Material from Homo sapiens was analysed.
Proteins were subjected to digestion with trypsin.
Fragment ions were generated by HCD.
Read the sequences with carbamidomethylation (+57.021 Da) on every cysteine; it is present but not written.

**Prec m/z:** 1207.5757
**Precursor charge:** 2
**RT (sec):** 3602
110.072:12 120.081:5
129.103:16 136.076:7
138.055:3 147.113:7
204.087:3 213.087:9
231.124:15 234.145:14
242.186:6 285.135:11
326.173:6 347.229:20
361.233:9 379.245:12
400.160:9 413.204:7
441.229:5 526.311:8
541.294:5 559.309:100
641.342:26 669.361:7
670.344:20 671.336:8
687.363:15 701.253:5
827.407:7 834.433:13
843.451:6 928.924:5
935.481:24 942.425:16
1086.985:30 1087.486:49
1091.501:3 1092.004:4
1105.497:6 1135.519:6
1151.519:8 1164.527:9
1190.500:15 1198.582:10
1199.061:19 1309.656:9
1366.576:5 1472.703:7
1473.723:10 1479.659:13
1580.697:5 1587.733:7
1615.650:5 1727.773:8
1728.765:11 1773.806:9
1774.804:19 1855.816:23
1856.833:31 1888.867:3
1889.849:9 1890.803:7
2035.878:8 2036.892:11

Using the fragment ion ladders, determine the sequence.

The neutral mass of the precursor (m/z 1207.5757, 2+) is 2413.137 Da.

The y-ion series, read from the C-terminus, with a start of 19.018 (water plus a proton):
y1 147.113: +128.095 = K
y2 234.145: +87.032 = S
y3 347.229: +113.084 = L/I
y5 559.309: +212.080 = possibly D + P (order not shown)
y6 687.363: +128.054 = Q
y7 834.433: +147.070 = F
y8 935.481: +101.048 = T
y(n) 1309.656: +374.175 = residues not identified by this step
y(n) 1472.703: +163.047 = Y
y(n) 1587.733: +115.030 = D
y(n) 1773.806: +186.073 = possibly W, or A + D, or E + G (order not shown)
Step from the last y ion to MH+: 640.34 = residues not identified by this step

b ions in order from the N-terminus, measured from a proton (1.007):
b2 242.186: +241.179 = possibly K + L/I (order not shown)
b3 379.245: +137.059 = H
b4 526.311: +147.066 = F
b5 641.342: +115.031 = D
b(n) 827.407: +186.065 = possibly W, or A + D, or E + G (order not shown)
b(n) 942.425: +115.018 = D
b(n) 1105.497: +163.072 = Y
b(n) 1366.576: +261.079 = possibly C(+57.02) + T, or M(+15.99) + N (order not shown)
b(n) 1479.659: +113.083 = L/I
b(n) 1580.697: +101.038 = T
b(n) 1727.773: +147.076 = F
b(n) 1855.816: +128.043 = Q

Sequence with mass gaps: [241.179]HFD[186.065]DY[261.079]LTFQ[212.080]LSK. Mass does not tell L from I, so L stands for either.

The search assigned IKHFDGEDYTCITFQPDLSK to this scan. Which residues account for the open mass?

241.179 Da is IK, whose residues add up to 241.179.
186.065 Da is GE, whose residues add up to 186.064.
261.079 Da is TC[Carbamidomethyl], whose residues add up to 261.078.
212.080 Da is PD, whose residues add up to 212.080.
Peptide mass: 2413.126 Da (calculated).

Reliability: high
Interpreted peaks: 110.072 imm H, 120.081 imm F, 129.103 y1-H2O, 136.076 imm Y, 147.113 y1, 213.087 internal PD, 234.145 y2, 242.186 b2, 285.135 internal HF, 326.173 internal PDL, 347.229 y3, 361.233 b3-H2O, 379.245 b3, 400.160 internal HFD, 413.204 internal PDLS, 526.311 b4, 541.294 y5-H2O, 559.309 y5, 641.342 b5, 669.361 y6-H2O, 670.344 y6-NH3, 687.363 y6, 827.407 b7, 834.433 y7, 935.481 y8, 942.425 b8, 1086.985 y18++, 1087.486 b9-H2O, 1105.497 b9, 1198.582 prec-H2O++, 1199.061 prec-NH3++, 1309.656 y11, 1366.576 b11, 1472.703 y12, 1479.659 b12, 1580.697 b13, 1587.733 y13, 1727.773 b14, 1728.765 b14 M+1, 1773.806 y15, 1855.816 b15, 1856.833 b15 M+1, 2035.878 y17, 2036.892 y17 M+1